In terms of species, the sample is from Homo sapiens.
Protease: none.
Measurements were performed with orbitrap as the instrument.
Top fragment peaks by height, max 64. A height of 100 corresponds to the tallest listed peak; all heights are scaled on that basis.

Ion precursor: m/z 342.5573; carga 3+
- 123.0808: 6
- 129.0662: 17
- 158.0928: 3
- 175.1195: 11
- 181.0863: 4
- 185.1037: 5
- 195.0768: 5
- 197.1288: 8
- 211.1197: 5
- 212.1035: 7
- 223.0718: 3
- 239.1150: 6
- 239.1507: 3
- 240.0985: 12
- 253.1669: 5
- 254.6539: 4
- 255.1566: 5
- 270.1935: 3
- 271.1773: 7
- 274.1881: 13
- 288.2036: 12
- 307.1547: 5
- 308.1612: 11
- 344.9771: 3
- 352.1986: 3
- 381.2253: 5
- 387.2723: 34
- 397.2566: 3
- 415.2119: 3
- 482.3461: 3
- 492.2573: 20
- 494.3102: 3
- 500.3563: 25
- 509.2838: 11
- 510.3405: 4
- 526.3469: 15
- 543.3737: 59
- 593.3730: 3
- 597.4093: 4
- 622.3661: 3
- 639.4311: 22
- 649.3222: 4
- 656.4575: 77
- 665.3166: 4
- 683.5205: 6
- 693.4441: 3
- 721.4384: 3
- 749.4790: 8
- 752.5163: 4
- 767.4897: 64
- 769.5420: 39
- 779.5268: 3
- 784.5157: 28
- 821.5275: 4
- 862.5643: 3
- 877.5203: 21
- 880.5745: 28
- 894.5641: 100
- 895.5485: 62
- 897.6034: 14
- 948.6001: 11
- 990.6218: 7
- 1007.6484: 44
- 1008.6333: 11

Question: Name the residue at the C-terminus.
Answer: That is leucine or isoleucine (L/I).

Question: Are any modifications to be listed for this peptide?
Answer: None.

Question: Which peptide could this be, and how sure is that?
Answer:
  QQLRLVRI, near certain

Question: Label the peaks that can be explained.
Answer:
* 239.1150 = b2-H2O
* 240.0985 = b2-NH3
* 254.6539 = b4-H2O(2+)
* 270.1935 = y2-H2O
* 271.1773 = y2-NH3
* 288.2036 = y2
* 352.1986 = b3-H2O
* 387.2723 = y3
* 482.3461 = y4-H2O
* 500.3563 = y4
* 509.2838 = b4-NH3
* 622.3661 = b5-NH3
* 639.4311 = y5-NH3
* 656.4575 = y5
* 721.4384 = b6-NH3
* 752.5163 = y6-NH3
* 769.5420 = y6
* 880.5745 = y7-NH3
* 894.5641 = b7
* 897.6034 = y7

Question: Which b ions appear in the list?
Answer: b7.

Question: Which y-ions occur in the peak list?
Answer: y2, y3, y4, y5, y6 and y7.

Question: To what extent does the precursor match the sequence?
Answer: Taking 342.5575 as the calculated m/z, the error equals -0.5 ppm.